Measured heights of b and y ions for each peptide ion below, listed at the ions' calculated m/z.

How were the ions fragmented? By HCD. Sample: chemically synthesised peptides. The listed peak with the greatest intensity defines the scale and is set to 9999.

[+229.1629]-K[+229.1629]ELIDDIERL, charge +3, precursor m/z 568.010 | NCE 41
132.102 <300> = y1
288.203 <1300> = y2
294.218 <1400> = b1++
358.739 <3798> = b2++
415.281 <2199> = b3++
417.246 <2500> = y3
471.823 <1100> = b4++
529.337 <3000> = b5++
586.850 <9999> = b6++
643.392 <700> = b7++
645.357 <1500> = y5
707.913 <1000> = b8++
760.384 <1000> = y6
873.468 <800> = y7
986.552 <400> = y8
1115.594 <300> = y9

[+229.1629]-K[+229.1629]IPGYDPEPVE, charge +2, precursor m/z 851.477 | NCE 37
148.060 <400> = y1
247.129 <1700> = y2
344.182 <3601> = y3
509.328 <800> = b5++
566.842 <9999> = b6++
570.277 <200> = y5
587.428 <6098> = b1
615.368 <500> = b7++
679.890 <1200> = b8++
700.512 <2700> = b2
728.416 <200> = b9++
854.586 <300> = b4
1017.650 <300> = b5
1132.677 <1500> = b6
1358.772 <300> = b8

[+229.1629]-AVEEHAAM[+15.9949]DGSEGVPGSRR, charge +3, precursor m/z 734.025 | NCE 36
175.119 <4799> = y1
286.667 <1800> = y5++
301.207 <1200> = b1
364.712 <1500> = y7++
398.214 <4599> = b5++
400.276 <700> = b2
433.732 <3701> = b6++
469.251 <2400> = b7++
501.260 <9999> = y10++
529.318 <1300> = b3
572.326 <1700> = y5
600.282 <900> = b9++
658.361 <3401> = b4
765.341 <1100> = b13++
795.420 <1200> = b5
866.457 <1300> = b6
937.494 <800> = b7
1001.512 <1100> = y10
1199.556 <1300> = b9

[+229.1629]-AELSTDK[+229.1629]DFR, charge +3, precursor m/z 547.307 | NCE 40
175.119 <2800> = y1
301.207 <1000> = b1
322.187 <9999> = y2
397.740 <1400> = y4++
430.250 <2700> = b2
437.214 <200> = y3
455.253 <100> = y5++
543.334 <1400> = b3
549.293 <200> = y7++
602.353 <600> = b7++
605.835 <400> = y8++
630.366 <700> = b4
659.866 <3899> = b8++
670.356 <300> = y9++
731.414 <200> = b5
733.401 <700> = b9++
794.472 <200> = y4
846.441 <1500> = b6
1010.547 <100> = y6
1097.579 <300> = y7
1210.663 <100> = y8

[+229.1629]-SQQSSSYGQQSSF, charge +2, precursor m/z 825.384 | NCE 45
166.086 <4799> = y1
253.118 <1800> = y2
317.202 <5000> = b1
445.261 <7699> = b2
573.319 <9999> = b3
660.351 <6298> = b4
747.383 <7299> = b5
834.415 <7099> = b6
997.479 <1200> = b7
1054.500 <1700> = b8
1182.559 <400> = b9

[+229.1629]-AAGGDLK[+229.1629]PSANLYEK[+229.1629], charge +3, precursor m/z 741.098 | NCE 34
301.207 <1800> = b1
372.244 <900> = b2
376.276 <2800> = y1
505.318 <1300> = y2
536.332 <9999> = b7++
575.819 <600> = y8++
601.314 <4899> = b5
628.374 <500> = b9++
663.893 <1000> = b10++
668.382 <1999> = y3
714.398 <1300> = b6
720.914 <1999> = b11++
754.448 <800> = y9++
777.456 <1899> = b12++
781.466 <1300> = y4
810.990 <5800> = y10++
858.988 <1000> = b13++
895.509 <1000> = y5
923.509 <1200> = b14++
925.525 <900> = y13++
961.043 <1400> = y14++
1071.656 <700> = b7
1150.631 <4199> = y8